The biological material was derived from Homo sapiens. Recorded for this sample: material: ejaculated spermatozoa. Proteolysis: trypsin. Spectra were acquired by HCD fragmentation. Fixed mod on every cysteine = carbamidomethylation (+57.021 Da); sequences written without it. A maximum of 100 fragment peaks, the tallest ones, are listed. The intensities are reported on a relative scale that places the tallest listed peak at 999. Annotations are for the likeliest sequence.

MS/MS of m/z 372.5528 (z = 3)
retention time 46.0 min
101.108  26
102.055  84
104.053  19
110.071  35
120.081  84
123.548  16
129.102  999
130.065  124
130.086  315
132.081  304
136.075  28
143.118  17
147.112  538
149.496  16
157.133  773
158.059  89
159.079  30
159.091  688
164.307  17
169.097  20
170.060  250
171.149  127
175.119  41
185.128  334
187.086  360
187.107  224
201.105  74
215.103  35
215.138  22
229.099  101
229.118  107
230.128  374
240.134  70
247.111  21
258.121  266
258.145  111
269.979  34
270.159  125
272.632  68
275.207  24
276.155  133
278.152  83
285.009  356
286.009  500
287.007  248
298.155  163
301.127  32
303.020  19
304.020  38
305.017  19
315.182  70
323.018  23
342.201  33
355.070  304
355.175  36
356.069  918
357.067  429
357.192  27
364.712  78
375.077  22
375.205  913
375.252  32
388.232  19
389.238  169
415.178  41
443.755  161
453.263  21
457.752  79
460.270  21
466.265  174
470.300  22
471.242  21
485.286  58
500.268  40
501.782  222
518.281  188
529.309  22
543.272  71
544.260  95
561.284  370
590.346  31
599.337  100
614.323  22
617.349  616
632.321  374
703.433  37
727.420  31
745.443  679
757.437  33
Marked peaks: y(1) +K (147.11) | y(2) +E (276.16) | y(3) +I (389.24) | y(4) +E (518.28) | y(5) +V (617.35) | y(6) +K (745.44) | y(7) 2+ +W (466.27) | y(8) 2+ +A (501.78) | b(2) +IA (185.13) | y(1)-H2O (129.10) | y(1)-NH3 (130.09) | y(2)-H2O (258.15) | y(4)-H2O (500.27) | y(5)-H2O (599.34) | y(6)-NH3 2+ (364.71) | y(7)-NH3 2+ (457.75) | a(2) (157.13) | internal VEI (342.20) | internal KVEI (470.30) | internal VEIE (471.24) | internal AWKV (485.29) | imm. K (101.11) | imm. E (102.06) | imm. W (159.09)
Putative peptide: IAWKVEIEK - 99%
Precursor mass error: -1.9 ppm
Bonds covered: 8 of 8
Source protein: Parkin coregulated gene protein (PACRG, Q96M98)
Residues: 94-102
Neutral mass: 1114.637 Da